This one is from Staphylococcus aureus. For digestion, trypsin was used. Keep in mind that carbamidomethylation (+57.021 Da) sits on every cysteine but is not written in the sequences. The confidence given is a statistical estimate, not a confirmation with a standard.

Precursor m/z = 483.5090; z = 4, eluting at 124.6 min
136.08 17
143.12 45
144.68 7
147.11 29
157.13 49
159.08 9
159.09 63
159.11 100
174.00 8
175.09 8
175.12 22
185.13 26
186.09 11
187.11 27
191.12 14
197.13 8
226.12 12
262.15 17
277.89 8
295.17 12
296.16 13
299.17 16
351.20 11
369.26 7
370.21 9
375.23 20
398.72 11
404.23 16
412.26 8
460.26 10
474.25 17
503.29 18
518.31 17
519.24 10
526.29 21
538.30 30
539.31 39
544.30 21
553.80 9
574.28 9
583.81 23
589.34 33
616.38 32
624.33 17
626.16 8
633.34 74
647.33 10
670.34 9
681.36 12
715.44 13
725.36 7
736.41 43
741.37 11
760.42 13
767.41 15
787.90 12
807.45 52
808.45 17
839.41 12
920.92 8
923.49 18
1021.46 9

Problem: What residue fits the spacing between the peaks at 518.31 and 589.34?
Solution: The spacing comes out at 71.03. That corresponds to alanine (A), residue mass 71.04.

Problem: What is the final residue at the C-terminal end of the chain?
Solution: R, arginine.

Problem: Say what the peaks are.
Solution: 175.12 = y1+, 518.31 = y4+, 589.34 = y5+, 295.17 = y5++, 736.41 = y6+, 807.45 = y7+, 404.23 = y7++, 767.41 = y13++, 544.30 = y14+++, 187.11 = b2+, 159.11 = a2+, 725.36 = int(PPKDTW), 159.09 = imm W

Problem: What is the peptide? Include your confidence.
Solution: SVNPPKDTWVAFATNKR - 99%

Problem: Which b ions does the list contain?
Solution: b2.

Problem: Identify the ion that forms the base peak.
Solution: The peak at m/z 159.11 is assigned to a2+, which represents the first 2 residues (SV), charge 1+, minus CO.